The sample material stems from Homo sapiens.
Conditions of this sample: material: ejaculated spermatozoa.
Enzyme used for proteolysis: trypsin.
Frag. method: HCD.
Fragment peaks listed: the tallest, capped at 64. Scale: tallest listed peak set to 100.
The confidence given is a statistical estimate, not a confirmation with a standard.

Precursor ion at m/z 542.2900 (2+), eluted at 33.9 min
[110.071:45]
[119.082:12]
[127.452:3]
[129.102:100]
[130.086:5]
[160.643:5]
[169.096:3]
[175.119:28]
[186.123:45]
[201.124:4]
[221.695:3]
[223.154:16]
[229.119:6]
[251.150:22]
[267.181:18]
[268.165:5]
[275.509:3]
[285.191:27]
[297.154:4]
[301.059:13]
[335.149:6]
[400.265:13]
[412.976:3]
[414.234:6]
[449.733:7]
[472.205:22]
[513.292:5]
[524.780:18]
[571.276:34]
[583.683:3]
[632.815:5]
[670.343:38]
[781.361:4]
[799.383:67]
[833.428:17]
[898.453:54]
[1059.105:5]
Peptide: GKVEVVHC[Carbamidomethyl]R 99%
Modifications: carbamidomethylation on C8; Molecular formula: C45H78N16O13S; Matched intensity: 61%; Protein: Cilia- and flagella-associated protein 61 (CFAP61, Q8NHU2); Residues: 9-17; Protein's organism: Homo sapiens
Fragment matches:
110.071,imm. H
169.096,b2-NH3
175.119,y1
186.123,b2
201.124,VE-CO internal
229.119,VE internal
267.181,b3-H2O
268.165,b3-NH3
285.191,b3
335.149,y2
414.234,b4
449.733,y7++
472.205,y3
571.276,y4
670.343,y5
799.383,y6
898.453,y7